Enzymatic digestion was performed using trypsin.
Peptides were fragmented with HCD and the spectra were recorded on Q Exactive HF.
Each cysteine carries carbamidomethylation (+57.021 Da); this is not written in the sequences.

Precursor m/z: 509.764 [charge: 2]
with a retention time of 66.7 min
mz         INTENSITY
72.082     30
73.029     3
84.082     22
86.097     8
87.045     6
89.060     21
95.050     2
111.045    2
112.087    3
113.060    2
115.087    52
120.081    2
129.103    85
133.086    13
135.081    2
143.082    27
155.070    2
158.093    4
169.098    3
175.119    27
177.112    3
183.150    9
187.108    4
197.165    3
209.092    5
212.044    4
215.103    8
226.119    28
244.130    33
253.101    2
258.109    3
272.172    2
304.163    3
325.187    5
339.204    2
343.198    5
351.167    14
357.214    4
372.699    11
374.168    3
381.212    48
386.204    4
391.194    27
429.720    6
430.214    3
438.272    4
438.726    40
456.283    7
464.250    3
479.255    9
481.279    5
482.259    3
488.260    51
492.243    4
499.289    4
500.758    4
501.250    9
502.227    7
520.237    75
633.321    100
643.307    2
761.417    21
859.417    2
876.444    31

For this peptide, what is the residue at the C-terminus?
Arginine, written R.

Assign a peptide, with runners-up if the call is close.
[Carbamyl]-VDKLESER
Confidence: highly likely, 85%

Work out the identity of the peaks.
| m/z | ion |
|---|---|
| 72.082 | imm(V) |
| 84.082 | imm(K-17) |
| 86.097 | imm(L/I) |
| 112.087 | imm(R-17) |
| 115.087 | a1 |
| 143.082 | b1 |
| 158.093 | y1-17 |
| 175.119 | y1 |
| 244.130 | int. DK |
| 258.109 | b2 |
| 304.163 | y2 |
| 357.214 | int. DKL |
| 372.699 | y6-17^2 |
| 374.168 | y3-17 |
| 381.212 | y6^2 |
| 386.204 | b3 |
| 391.194 | y3 |
| 429.720 | y7-18^2 |
| 430.214 | y7-17^2 |
| 438.726 | y7^2 |
| 481.279 | b4-18 |
| 482.259 | b4-17 |
| 499.289 | b4 |
| 500.758 | parent-18^2 |
| 501.250 | parent-17^2 |
| 502.227 | y4-18 |
| 520.237 | y4 |
| 633.321 | y5 |
| 761.417 | y6 |
| 859.417 | y7-17 |
| 876.444 | y7 |

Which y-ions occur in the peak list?
y1, y2, y3, y4, y5, y6 and y7.